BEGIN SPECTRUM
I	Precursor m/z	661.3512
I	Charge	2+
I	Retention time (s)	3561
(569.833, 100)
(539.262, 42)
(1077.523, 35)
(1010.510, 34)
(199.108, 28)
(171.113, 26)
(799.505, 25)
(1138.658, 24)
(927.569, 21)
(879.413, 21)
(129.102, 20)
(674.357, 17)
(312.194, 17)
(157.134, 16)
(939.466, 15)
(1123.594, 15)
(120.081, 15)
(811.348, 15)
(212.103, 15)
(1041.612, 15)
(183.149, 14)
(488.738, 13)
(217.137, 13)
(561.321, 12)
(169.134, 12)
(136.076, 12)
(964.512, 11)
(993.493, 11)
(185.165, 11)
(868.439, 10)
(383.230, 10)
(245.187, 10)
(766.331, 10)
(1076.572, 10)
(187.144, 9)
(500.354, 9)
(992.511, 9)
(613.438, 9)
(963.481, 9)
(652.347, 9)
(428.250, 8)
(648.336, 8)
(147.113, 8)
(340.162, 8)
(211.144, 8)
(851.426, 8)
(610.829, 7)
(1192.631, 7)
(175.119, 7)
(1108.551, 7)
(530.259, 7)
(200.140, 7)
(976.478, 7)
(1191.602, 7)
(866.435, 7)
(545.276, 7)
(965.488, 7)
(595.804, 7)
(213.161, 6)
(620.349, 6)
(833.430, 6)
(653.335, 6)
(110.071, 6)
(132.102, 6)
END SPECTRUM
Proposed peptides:
1. TPIAAGHPSMNLL, probability 99%
Formula: C58H96N16O17S; Matched intensity: 37%; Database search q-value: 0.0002; Neutral mass: 1320.688 Da; Residues whose order the peaks leave open: G6-H7, P8-M10
Ion assignments: 110.07 H immonium, 132.10 y1, 171.11 a2, 199.11 b2, 245.19 y2, 312.19 b3, 383.23 b4, 530.26 b11-H2O 2+, 539.26 b11 2+, 595.80 b12 2+, 610.83 y12 2+, 652.35 p-H2O 2+, 674.36 y6, 868.44 y8, 939.47 y9, 963.48 b10, 992.51 y10-H2O, 993.49 y10-NH3, 1010.51 y10, 1077.52 b11, 1123.59 y11

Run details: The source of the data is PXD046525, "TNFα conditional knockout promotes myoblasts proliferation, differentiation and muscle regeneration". Organism of origin: Mus musculus. Sample conditions: material: primary myoblasts; genotype: floxed control (Tnf flox); time: 2 days differentiation; extract: cytoplasmic protein fraction. Digest: trypsin. The instrument was Orbitrap Exploris 480, and the fragmentation method was HCD.